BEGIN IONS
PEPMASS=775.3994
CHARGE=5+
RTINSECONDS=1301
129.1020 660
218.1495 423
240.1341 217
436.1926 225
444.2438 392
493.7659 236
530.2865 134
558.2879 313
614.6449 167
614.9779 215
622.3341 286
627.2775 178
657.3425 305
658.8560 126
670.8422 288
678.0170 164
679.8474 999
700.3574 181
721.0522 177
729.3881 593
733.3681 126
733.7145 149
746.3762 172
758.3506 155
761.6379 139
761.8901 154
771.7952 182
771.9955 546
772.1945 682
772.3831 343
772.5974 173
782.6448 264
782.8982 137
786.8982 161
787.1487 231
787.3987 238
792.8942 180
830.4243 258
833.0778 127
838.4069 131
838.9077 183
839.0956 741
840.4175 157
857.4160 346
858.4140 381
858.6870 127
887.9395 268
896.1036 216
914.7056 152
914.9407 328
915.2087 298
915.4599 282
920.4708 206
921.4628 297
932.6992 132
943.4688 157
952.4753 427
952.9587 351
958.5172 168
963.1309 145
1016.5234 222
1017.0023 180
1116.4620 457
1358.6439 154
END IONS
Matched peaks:
  218.15 y2 +AK
  444.24 y4 +PE
  830.42 y7 +EEK
  958.52 y8 +K
  530.29 y9^2 +T
  658.86 y11^2 +EK
  952.48 y16^2
  1016.52 y17^2 +K
  678.02 y17^3
  839.10 y21^3
  729.39 b6
  493.77 b8^2 +EK
  558.29 b9^2 +E
  622.33 b10^2 +K
  679.85 b11^2 +D
  792.89 b13^2 +PE
  857.42 b14^2 +E
  921.46 b15^2 +K
  614.64 b15^3
  657.34 b16^3 +K
  700.36 b17^3 +E
  896.10 b22^3
  129.10 y1-18
  943.47 y16-18^2
  840.42 b7-18
  670.84 b11-18^2
  771.80 p-18^5
  772.00 p-17^5
  614.98 b15^3 13C
  772.19 p-17^5 13C
Leading candidate: RVKTEDEKEKDPEEKKEVTEEEKTKEEKPEAK (0.99)
Modified residues: none; Theoretical neutral mass: 3871.9539 Da; Precursor mass error: +1.7 ppm; Matched intensity: 58%; Bond coverage: 17 of 31; Source protein: Histone deacetylase 1 (HDAC1, Q13547); Species: Homo sapiens; Observed mass: 3871.961 Da; Order taken from the database: R1-D6, E7-K8, P12-E13, V18-E21, E26-K28, P29-E30, A31-K32

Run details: Organism of origin: Homo sapiens. Experimental condition: clinical group: histologically normal; time: fetal; material: liver; extract: basic reversed-phase peptide fractionation; method: basic reversed-phase fractionation, LTQ Orbitrap Elite; fraction: 22. Protease used: trypsin. Fragmentation used: HCD.